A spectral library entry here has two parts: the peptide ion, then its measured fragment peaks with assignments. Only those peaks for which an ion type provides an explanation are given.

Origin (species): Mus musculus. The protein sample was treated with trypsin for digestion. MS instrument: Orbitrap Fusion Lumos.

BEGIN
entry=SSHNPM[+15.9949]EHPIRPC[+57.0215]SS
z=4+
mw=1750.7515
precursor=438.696
ProductMz, INTENSITY, annotation
816.409, 100, y7
426.176, 65, b4
408.709, 58, y7 2+
312.133, 43, b3
442.873, 35, y11 3+
606.271, 29, y5
663.806, 28, y11 2+
555.920, 25, y14 3+ M+1
719.356, 24, y6
511.201, 21, int PM[+15.9949]EH
294.122, 21, b3-H2O
555.585, 20, y14 3+
367.248, 20, int PIR
450.169, 19, y4
398.181, 18, a4
526.575, 17, y13 3+
END
Confidence: strong
Also possible: SSHNPMEH[+15.9949]PIRPC[+57.0215]SS - very weak; SSHNP[+15.9949]MEHPIRPC[+57.0215]SS - very weak